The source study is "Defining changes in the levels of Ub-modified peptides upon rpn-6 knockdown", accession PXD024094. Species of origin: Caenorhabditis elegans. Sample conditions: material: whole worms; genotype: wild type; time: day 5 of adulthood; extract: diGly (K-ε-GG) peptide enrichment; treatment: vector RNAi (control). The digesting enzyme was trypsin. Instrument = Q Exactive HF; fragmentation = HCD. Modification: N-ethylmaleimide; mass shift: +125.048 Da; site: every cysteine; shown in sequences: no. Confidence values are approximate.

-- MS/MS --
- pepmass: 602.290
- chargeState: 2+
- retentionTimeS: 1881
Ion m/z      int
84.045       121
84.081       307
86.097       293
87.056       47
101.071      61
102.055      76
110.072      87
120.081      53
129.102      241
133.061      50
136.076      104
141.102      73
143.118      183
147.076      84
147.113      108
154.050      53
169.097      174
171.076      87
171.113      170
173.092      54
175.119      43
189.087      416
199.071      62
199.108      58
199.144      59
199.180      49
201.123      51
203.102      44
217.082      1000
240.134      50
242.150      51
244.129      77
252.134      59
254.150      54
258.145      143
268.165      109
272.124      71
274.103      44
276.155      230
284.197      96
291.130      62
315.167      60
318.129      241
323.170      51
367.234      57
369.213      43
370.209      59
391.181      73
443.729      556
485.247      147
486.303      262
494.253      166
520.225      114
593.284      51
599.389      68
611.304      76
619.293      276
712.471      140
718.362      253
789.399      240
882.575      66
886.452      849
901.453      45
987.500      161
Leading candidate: SETPAVVEDEK, very strong
Formula: C50H82N12O22; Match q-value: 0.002; Protein match: Tetratricopeptide SHNi-TPR domain-containing protein (nasp-2, O17687); Position in protein: 83-93; Taxon: Caenorhabditis elegans; Measured neutral mass: 1202.565 Da; Peptide ends: one end was not made by the enzyme
Assigned peaks: 217.082 [b2], 886.452 [y8], 443.729 [y8^2+], 189.087 [a2], 84.081 [imm. K-17], 619.293 [y5], 718.362 [y6], 318.129 [b3], 129.102 [y1-18], 789.399 [y7], 276.155 [y2], 143.118 [AV-28 internal], 169.097 [PA internal], 171.113 [AV internal], 494.253 [y9^2+], 987.500 [y9], 485.247 [y9-18^2+], 258.145 [y2-18], 84.045 [imm. E-18], 520.225 [y4], 268.165 [PAV internal], 147.113 [y1], 102.055 [imm. E], 611.304 [PAVVED internal], 391.181 [y3], 141.102 [PA-28 internal], 199.071 [b2-18], 199.144 [VV internal], 199.108 [TP internal], 367.234 [PAVV internal], 593.284 [precursor-18^2+], 369.213 [TPAV internal]